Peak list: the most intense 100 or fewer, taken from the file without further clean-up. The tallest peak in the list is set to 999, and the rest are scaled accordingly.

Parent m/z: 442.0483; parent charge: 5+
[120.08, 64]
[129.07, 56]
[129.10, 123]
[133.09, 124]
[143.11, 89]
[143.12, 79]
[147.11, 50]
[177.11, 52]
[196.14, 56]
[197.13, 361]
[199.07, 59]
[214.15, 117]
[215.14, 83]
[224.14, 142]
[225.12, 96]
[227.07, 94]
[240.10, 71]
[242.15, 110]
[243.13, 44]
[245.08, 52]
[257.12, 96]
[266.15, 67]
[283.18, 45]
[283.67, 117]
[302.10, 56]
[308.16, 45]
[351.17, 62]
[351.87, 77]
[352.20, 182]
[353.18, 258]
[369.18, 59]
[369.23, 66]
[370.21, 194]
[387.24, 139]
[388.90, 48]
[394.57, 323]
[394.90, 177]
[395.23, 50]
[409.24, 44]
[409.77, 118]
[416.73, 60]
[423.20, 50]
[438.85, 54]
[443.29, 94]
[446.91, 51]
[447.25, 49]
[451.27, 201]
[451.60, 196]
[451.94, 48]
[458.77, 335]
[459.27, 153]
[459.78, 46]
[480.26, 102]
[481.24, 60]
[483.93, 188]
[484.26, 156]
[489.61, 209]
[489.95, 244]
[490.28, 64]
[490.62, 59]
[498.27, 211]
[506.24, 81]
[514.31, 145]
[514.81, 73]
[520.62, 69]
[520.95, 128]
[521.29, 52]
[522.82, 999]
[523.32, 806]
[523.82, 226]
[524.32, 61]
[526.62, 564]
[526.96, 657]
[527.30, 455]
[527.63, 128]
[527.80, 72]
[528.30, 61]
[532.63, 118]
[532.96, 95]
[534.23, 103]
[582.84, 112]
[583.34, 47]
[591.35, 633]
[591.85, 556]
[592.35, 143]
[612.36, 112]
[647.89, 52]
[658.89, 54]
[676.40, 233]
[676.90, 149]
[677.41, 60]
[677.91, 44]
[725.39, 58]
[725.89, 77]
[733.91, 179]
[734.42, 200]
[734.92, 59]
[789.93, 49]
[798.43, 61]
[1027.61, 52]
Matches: {"QLQQLEDGIHPEFLRRVK": 0.99}
Formula: C98H160N30O28; Calculated monoisotopic mass: 2205.2018 Da; Error: +1.5 ppm; Explained intensity: 61%; Organism: Trichoplusia ni; Neutral mass: 2205.205 Da; Order taken from the database: Q1-L2, P11-E12, F13-V17
Ions assigned:
| m/z | ion |
|---|---|
| 120.08 | Imm-F |
| 129.10 | y1-H2O |
| 147.11 | y1 |
| 214.15 | a2 |
| 215.14 | internal LE-CO |
| 224.14 | b2-H2O |
| 225.12 | b2-NH3 |
| 227.07 | internal ED-H2O |
| 242.15 | b2 |
| 243.13 | internal LE |
| 245.08 | internal ED |
| 257.12 | internal QQ |
| 302.10 | internal EDG |
| 352.20 | b3-H2O |
| 353.18 | b3-NH3 |
| 370.21 | b3 |
| 394.57 | y9(3+) |
| 394.90 | y9(3+) 13C |
| 395.23 | y9(3+) 13C2 |
| 409.77 | y6(2+) |
| 423.20 | internal DGIH |
| 451.27 | y11(3+) |
| 451.60 | y11(3+) 13C |
| 451.94 | y11(3+) 13C2 |
| 480.26 | b4-H2O |
| 481.24 | b4-NH3 |
| 489.61 | y12(3+) |
| 489.95 | y12(3+) 13C |
| 490.28 | y12(3+) 13C2 |
| 490.62 | y12(3+) 13C3 |
| 498.27 | b4 |
| 514.31 | y8-NH3(2+) |
| 514.81 | y8-NH3(2+) 13C |
| 522.82 | y8(2+) |
| 523.32 | y8(2+) 13C |
| 523.82 | y8(2+) 13C2 |
| 524.32 | y8(2+) 13C3 |
| 532.63 | y13(3+) |
| 532.96 | y13(3+) 13C |
| 582.84 | y9-NH3(2+) |
| 583.34 | y9-NH3(2+) 13C |
| 591.35 | y9(2+) |
| 591.85 | y9(2+) 13C |
| 592.35 | y9(2+) 13C2 |
| 647.89 | y10(2+) |
| 676.40 | y11(2+) |
| 676.90 | y11(2+) 13C |
| 677.41 | y11(2+) 13C2 |
| 677.91 | y11(2+) 13C3 |
| 733.91 | y12(2+) |
| 734.42 | y12(2+) 13C |
| 734.92 | y12(2+) 13C2 |
| 798.43 | y13(2+) |
| 1027.61 | y8-NH3 |

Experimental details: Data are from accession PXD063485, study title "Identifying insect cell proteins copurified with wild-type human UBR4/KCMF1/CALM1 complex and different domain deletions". This one is from Trichoplusia ni. Human UBR4/KCMF1/CALM1 E4 ubiquitin ligase complexes (wild type and deletions of the KCMF1 ZZ-DZB domain, the UBR4 BS2 domain or the UBR4 UBL domain) were purified from insect cells. LC-MS identified insect proteins that copurify with the complexes, looking for proteins lost on domain deletion. Digests with three proteases were used to map the native N-termini of the copurified proteins. Each run is a combined search result covering several complex variants. Experimental condition: strain: High Five cells; material: purified recombinant human UBR4/KCMF1/CALM1 complex with copurified insect proteins; extract: HisTrap affinity and size-exclusion purification. The protein sample was treated with trypsin for digestion. Data were collected with HCD fragmentation on Orbitrap Exploris 480.